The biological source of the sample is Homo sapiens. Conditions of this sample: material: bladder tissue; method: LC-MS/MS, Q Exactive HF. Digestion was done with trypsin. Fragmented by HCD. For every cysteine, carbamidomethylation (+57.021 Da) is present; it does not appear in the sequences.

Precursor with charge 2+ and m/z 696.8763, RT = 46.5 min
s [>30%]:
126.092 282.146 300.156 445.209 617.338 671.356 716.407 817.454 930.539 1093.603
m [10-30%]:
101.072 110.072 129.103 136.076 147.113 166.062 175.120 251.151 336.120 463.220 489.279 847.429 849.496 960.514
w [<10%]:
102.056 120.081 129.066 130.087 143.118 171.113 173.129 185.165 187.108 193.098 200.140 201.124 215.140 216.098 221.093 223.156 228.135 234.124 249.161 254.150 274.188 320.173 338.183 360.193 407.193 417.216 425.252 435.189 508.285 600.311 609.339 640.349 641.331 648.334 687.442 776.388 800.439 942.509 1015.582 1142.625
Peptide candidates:
1) [Acetyl]-EKYLTVQNTVR (confident, 98%)
PTMs: acetylation on the N-terminus
Mass error: -2.0 ppm
Cleavages seen: 8 of 10
From protein: Acyl-coenzyme A thioesterase 9, mitochondrial (ACOT9, Q9Y305)
Location: 102-112
Protein's organism: Homo sapiens
Neutral mass: 1391.738 Da
Order taken from the database: E1-K2, N8-T9
Peak assignments:
101.072 → imm(Q)
102.056 → imm(E)
136.076 → imm(Y)
173.129 → internal TV-CO
175.120 → y1
200.140 → internal VQ-CO
201.124 → internal TV
215.140 → internal LT
216.098 → internal NT
228.135 → internal VQ
274.188 → y2
282.146 → b2-H2O
300.156 → b2
445.209 → b3-H2O
463.220 → b3
489.279 → y4
600.311 → y5-NH3
617.338 → y5
716.407 → y6
817.454 → y7
930.539 → y8
1093.603 → y9